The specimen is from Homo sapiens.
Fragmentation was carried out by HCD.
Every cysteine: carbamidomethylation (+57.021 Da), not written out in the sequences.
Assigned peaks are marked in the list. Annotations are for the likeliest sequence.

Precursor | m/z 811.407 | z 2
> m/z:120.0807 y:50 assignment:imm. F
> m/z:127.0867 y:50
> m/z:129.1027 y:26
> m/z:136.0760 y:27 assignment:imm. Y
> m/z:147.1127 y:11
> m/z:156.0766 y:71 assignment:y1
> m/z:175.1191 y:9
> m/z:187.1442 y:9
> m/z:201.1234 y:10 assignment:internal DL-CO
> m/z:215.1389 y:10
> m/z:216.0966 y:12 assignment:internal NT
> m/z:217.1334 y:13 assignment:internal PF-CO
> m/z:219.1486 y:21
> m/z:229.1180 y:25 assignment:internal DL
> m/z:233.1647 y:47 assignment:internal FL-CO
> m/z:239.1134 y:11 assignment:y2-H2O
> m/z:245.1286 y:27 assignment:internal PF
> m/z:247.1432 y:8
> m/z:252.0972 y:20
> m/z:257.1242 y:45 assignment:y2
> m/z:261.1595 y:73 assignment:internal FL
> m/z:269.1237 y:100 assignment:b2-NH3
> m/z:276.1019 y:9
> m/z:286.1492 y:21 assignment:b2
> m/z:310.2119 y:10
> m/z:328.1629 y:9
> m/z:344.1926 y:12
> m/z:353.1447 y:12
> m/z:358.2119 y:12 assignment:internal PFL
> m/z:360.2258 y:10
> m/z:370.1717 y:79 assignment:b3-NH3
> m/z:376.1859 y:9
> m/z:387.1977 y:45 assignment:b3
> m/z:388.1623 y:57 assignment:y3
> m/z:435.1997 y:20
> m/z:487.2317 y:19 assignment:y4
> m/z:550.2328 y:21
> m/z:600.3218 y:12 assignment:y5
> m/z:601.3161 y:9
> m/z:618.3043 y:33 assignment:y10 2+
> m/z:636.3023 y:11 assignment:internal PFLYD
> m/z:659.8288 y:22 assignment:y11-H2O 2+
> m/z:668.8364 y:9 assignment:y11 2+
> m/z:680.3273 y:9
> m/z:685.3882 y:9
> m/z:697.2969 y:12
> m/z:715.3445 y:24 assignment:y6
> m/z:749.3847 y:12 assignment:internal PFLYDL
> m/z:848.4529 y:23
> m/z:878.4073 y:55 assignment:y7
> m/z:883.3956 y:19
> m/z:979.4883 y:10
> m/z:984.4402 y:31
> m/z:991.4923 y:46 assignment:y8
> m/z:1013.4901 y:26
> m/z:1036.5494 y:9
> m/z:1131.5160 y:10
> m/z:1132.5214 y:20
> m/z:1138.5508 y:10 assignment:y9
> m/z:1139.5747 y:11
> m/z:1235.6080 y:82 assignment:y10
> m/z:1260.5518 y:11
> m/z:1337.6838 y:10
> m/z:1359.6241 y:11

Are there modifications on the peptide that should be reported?
Yes: carbamylation on the N-terminus.

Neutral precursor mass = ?
Neutral mass = 2 × (m/z − 1.00728) = 1620.799 Da.

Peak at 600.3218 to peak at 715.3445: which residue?
They sit 115.0227 apart, and that matches aspartate (D) (residue mass 115.0269).

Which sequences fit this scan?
{"(carb)-KNTPFLYDLVMTH": "firm, 98%"}

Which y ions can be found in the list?
y1, y2, y3, y4, y5, y6, y7, y8, y9, y10 and y11.